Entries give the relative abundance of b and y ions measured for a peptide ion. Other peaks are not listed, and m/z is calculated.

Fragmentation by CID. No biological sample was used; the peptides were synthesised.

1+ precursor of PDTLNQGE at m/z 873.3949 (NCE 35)
314.135 3 b3
333.140 1 y3
427.219 10 b4
447.183 27 y4
541.262 38 b5
560.267 14 y5
661.315 21 y6
669.320 100 b6
726.342 46 b7
776.342 3 y7

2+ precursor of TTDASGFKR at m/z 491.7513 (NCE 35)
175.119 52 y1
203.103 22 b2
254.156 4 y4++
297.672 5 y5++
303.214 8 y2
318.130 24 b3
333.190 29 y6++
389.167 7 b4
390.704 99 y7++
404.695 28 b8++
441.227 55 y8++
450.282 12 y3
476.199 11 b5
507.304 42 y4
533.220 2 b6
594.336 56 y5
665.373 63 y6
680.289 5 b7
780.400 100 y7
808.384 4 b8

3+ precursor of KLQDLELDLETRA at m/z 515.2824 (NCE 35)
242.186 2 b2
243.140 2 b4++
246.156 6 y2
295.169 17 y5++
347.204 46 y3
352.682 10 y6++
364.203 8 b6++
370.245 5 b3
409.224 17 y7++
420.745 18 b7++
473.746 5 y8++
476.246 79 y4
478.258 40 b8++
485.272 2 b4
534.800 47 b9++
587.801 2 y10++
589.330 21 y5
598.356 11 b5
599.322 51 b10++
649.846 18 b11++
704.357 20 y6
727.398 100 b6
727.896 87 b12++
817.441 3 y7
840.483 11 b7
946.484 1 y8
955.509 23 b8
1068.594 2 b9

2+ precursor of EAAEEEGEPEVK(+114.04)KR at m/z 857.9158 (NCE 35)
303.214 3 y2
401.167 2 b4
528.793 3 y8++
530.209 3 b5
545.352 13 y3
593.315 5 y9++
644.420 15 y4
657.836 10 y10++
659.252 3 b6
716.273 4 b7
722.357 7 y11++
757.876 19 y12++
773.463 3 y5
793.394 10 y13++
845.316 7 b8
870.516 100 y6
999.558 7 y7
1056.580 35 y8
1071.411 2 b10
1170.480 1 b11
1185.622 13 y9
1314.665 8 y10
1412.618 2 b12
1443.707 1 y11
1540.713 3 b13

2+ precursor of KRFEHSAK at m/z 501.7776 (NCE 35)
218.150 8 y2
305.182 15 y3
393.206 15 b6++
428.725 100 b7++
437.730 77 y7++
442.241 23 y4
561.314 31 b4
698.373 31 b5
718.352 8 y6
785.405 8 b6
856.442 38 b7
874.453 15 y7

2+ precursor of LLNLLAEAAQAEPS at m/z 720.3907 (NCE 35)
203.103 6 y2
332.145 3 y3
341.218 2 b3
403.182 2 y4
454.302 3 b4
531.241 10 y5
567.386 8 b5
602.278 10 y6
638.424 12 b6
673.315 26 y7
767.466 18 b7
802.358 15 y8
838.503 9 b8
873.395 12 y9
909.540 15 b9
986.479 3 y10
1037.599 11 b10
1099.563 2 y11
1108.636 15 b11
1237.679 100 b12

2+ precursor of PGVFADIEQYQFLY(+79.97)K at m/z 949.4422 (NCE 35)
390.142 51 y2
401.218 16 b4
472.255 41 b5
503.227 36 y3
535.241 2 y7++
587.282 78 b6
599.763 5 y8++
650.295 36 y4
656.305 12 y9++
700.366 16 b7
713.818 15 y10++
749.337 7 y11++
778.354 14 y5
822.871 9 y12++
829.409 27 b8
872.405 26 y13++
900.916 26 y14++
941.417 82 y6
957.468 9 b9
1069.475 25 y7
1120.531 23 b10
1198.518 72 y8
1248.589 46 b11
1311.602 100 y9
1395.658 29 b12
1426.629 73 y10
1497.666 51 y11
1508.742 20 b13
1644.734 34 y12
1751.772 8 b14
1800.824 4 y14

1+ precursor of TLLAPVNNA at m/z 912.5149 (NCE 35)
318.141 2 y3
399.260 1 b4
496.313 3 b5
514.262 100 y5
585.299 33 y6
595.381 7 b6
698.383 19 y7
709.424 13 b7
823.467 12 b8

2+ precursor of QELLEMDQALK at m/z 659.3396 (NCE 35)
258.108 21 b2
331.234 4 y3
353.184 12 y6++
371.193 33 b3
459.293 25 y4
474.247 50 y8++
484.277 17 b4
530.789 8 y9++
574.320 92 y5
595.310 58 y10++
613.319 58 b5
705.360 4 y6
744.360 25 b6
947.487 79 y8
1058.482 8 b9
1060.571 21 y9
1171.566 100 b10
1189.613 17 y10

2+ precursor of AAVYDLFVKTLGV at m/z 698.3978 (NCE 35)
242.150 5 b3
288.192 4 y3
382.239 3 y7++
389.239 12 y4
405.213 4 b4
496.295 8 y9++
504.282 3 b9++
517.334 99 y5
520.240 10 b5
554.805 22 b10++
577.826 8 y10++
611.348 40 b11++
616.403 60 y6
627.361 27 y11++
633.324 52 b6
639.858 24 b12++
662.879 17 y12++
763.471 62 y7
780.393 45 b7
876.555 18 y8
879.461 100 b8
991.582 20 y9
1007.556 23 b9
1108.604 45 b10
1154.646 17 y10
1221.688 49 b11
1253.714 2 y11
1278.709 10 b12